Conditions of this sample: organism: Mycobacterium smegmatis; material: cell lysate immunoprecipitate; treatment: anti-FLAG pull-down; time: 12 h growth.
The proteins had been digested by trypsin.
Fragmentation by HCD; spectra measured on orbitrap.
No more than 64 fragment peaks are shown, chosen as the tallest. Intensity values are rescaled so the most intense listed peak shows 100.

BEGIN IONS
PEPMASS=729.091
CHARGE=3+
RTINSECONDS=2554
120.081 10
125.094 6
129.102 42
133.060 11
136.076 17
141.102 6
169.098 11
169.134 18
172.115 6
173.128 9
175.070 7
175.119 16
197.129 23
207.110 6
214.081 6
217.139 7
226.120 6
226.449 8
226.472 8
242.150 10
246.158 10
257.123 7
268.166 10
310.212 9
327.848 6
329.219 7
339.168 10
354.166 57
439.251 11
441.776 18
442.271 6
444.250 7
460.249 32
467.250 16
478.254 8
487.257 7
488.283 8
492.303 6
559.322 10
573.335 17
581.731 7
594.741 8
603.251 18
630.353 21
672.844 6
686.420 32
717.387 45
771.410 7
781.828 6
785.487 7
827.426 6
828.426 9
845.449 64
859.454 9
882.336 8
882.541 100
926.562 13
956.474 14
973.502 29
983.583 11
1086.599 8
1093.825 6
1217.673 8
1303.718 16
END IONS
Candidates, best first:
* KVTDKPVTVSFTPVLIPTSR (confidence 0.99)
Formula: C100H169N25O29; Theoretical neutral mass: 2184.2518 Da; Share of listed intensity explained: 31%; Bonds covered: 10 of 19; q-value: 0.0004; Measured neutral mass: 2184.251 Da
Peak labels: y1 (175.12), y4 (460.25), y5 (573.34), y6 (686.42), y7 (785.49), y8 (882.54), y8++ (441.78), y9 (983.58), y9++ (492.30), y11 (1217.67), b3 (329.22), b4 (444.25), b12 (1303.72), int. PVL (310.21), F immonium (120.08)